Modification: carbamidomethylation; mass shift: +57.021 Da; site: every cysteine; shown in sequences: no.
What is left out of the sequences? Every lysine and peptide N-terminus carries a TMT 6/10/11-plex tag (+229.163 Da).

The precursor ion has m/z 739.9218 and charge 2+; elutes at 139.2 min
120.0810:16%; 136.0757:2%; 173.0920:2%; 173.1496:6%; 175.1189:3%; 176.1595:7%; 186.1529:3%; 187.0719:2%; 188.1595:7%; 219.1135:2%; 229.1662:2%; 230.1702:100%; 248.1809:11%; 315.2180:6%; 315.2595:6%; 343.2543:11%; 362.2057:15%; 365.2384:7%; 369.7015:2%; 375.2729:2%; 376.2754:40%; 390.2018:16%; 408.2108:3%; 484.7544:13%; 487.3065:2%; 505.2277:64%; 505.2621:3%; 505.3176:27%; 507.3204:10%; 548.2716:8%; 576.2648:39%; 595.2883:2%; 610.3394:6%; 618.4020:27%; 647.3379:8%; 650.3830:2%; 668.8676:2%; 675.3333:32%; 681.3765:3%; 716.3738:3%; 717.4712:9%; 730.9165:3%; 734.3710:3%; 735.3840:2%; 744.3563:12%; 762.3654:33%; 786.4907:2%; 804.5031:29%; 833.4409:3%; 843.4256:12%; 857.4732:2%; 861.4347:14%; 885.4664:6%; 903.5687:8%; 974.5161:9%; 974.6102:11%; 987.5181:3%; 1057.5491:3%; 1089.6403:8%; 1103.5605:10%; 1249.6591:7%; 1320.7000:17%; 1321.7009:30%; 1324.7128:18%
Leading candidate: CDAVSVLEK (fairly high, 90%)
Mods: only the fixed ones
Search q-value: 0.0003
Protein: Cytoplasmic dynein 1 light intermediate chain 2 (DYNC1LI2, O43237)
Species: Homo sapiens
Peak annotations:
230.1702: whole tag
505.2277: b2
376.2754: y1
576.2648: b3
762.3654: b5
675.3333: b4
804.5031: y5
618.4020: y3
505.3176: y2
390.2018: b1
362.2057: a1
861.4347: b6
744.3563: b5-H2O
843.4256: b6-H2O
974.6102: y7
1103.5605: b8
974.5161: b7
717.4712: y4
1089.6403: y8
548.2716: a3
903.5687: y6
647.3379: a4
734.3710: a5
730.9165: precursor-H2O²⁺
833.4409: a6
187.0719: internal-DA
786.4907: y5-H2O
487.3065: y2-H2O

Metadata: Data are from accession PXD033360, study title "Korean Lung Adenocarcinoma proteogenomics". The sample comes from Homo sapiens. Sample conditions: material: lung tissue; clinical group: never-smoker lung adenocarcinoma without EGFR or ALK alteration; extract: tryptic peptides, high-pH reversed-phase fraction, global proteome; fraction: 14. Cleavage enzyme: trypsin. Acquired on Q Exactive with HCD.